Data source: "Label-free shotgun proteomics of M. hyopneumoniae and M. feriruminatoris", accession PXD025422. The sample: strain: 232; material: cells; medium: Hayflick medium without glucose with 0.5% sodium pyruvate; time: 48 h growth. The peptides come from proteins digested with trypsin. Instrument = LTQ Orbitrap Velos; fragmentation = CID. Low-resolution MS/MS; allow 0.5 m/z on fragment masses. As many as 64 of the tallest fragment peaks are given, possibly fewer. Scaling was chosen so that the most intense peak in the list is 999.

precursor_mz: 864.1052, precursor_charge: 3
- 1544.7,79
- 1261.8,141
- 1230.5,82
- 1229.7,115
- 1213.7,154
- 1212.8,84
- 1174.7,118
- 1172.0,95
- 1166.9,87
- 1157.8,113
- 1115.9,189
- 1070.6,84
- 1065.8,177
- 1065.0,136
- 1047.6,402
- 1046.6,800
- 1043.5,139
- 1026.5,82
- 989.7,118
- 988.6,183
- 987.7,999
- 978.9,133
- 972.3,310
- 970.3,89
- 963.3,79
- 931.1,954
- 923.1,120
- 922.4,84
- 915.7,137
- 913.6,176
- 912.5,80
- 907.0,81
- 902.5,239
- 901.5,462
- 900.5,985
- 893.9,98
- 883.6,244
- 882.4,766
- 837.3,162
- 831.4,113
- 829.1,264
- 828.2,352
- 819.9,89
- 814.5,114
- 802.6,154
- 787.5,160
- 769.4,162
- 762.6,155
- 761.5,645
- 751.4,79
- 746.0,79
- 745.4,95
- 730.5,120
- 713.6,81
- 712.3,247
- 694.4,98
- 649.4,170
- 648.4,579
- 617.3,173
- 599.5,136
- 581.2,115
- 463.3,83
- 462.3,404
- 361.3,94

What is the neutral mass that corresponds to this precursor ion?
2589.294 Da; that is (m/z − 1.00728) times 3.

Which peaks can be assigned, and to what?
  361.3 y(3)+
  462.3 y(4)+
  463.3 y(4)+ 13C
  599.5 b(12)-H2O++
  617.3 b(6)+
  648.4 y(5)+
  649.4 y(5)+ 13C
  712.3 b(7)-H2O+
  730.5 b(7)+
  745.4 y(13)++
  761.5 y(6)+
  762.6 y(6)+ 13C
  769.4 b(8)-H2O+
  787.5 b(8)+
  802.6 y(14)++
  882.4 b(9)-H2O+
  883.6 b(9)-H2O+ 13C
  900.5 b(9)+
  901.5 b(9)+ 13C
  915.7 b(18)++
  931.1 y(17)++
  963.3 b(19)-H2O++
  972.3 b(19)++
  987.7 y(18)++
  1046.6 y(9)+
  1047.6 y(9)+ 13C
  1065.0 b(20)++
  1174.7 y(10)+
  1213.7 b(23)-H2O++
  1261.8 y(11)+
  1544.7 b(15)+

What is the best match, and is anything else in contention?
TEGETVLGISNNNSQGEVLWTTIK
How sure: high

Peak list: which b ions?
b6, b7, b8, b9, b15, b18, b19 and b20.

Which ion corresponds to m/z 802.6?
m/z 802.6 is labelled y(14)++, which refers to the last 14 residues (NNNSQGEVLWTTIK), charge 2+.

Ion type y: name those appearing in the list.
y3, y4, y5, y6, y9, y10, y11, y13, y14, y17 and y18.

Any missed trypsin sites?
Count: 0.